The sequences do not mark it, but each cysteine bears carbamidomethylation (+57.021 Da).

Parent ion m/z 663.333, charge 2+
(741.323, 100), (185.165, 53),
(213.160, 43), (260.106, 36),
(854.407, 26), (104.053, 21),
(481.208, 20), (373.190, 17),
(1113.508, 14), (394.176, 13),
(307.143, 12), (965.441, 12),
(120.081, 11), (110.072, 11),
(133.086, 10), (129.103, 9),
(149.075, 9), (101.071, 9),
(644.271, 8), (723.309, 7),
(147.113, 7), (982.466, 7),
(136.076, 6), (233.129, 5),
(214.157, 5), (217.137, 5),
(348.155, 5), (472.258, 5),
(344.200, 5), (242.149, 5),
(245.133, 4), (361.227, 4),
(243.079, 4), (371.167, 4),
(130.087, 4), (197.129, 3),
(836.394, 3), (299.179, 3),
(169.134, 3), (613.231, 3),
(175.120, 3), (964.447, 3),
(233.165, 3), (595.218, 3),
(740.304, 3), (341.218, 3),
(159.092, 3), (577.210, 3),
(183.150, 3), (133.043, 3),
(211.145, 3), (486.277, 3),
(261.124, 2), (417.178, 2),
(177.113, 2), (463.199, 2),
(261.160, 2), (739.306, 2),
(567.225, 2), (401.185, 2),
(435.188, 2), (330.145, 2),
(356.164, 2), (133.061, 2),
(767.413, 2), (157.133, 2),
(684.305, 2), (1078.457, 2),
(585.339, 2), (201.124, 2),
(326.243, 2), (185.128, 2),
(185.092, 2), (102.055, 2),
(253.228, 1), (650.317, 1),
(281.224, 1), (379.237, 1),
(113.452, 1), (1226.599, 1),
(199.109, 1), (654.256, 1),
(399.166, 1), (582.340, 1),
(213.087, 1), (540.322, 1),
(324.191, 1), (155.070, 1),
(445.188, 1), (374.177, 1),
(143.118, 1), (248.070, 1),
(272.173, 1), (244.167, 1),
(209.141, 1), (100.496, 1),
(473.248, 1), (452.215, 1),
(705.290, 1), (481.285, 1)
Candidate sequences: {"VLMQLPYSSCK": "99%"}
PTMs: only the fixed ones | Chemical formula: C58H96N14O17S2 | Theoretical neutral mass: 1324.6519 Da | Share of listed intensity explained: 78% | Bonds covered: 10 of 10 | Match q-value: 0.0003
Fragment ions: immonium Q (101.071), immonium M (104.053), y1-H2O (129.103), y1-NH3 (130.087), immonium C(cam) (133.043), immonium Y (136.076), y1 (147.113), int LP-CO (183.150), a2 (185.165), int LP (211.145), b2 (213.160), int QL-CO (214.157), int LM-CO (217.137), int PY-CO (233.129), int QL (242.149), int LM (245.133), int SC (248.070), int MQ (260.106), int PY (261.124), y2 (307.143), int PYS-H2O (330.145), b3 (344.200), int PYS (348.155), y6++ (371.167), int LMQ (373.190), y3 (394.176), int PYSS (435.188), y4-H2O (463.199), b4 (472.258), y4 (481.208), int LMQL (486.277), b5 (585.339), int PYSSC (595.218), y5 (644.271), y6-H2O (723.309), y6 (741.323), y7-H2O (836.394), y7 (854.407), y8-H2O (964.447), y8-NH3 (965.441), y8 (982.466), y9 (1113.508), y10 (1226.599)

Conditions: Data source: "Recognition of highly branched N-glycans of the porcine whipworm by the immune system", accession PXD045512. The sample under study is from Trichuris suis. Protease for the digest: trypsin. Mass spectrometer used: Q Exactive.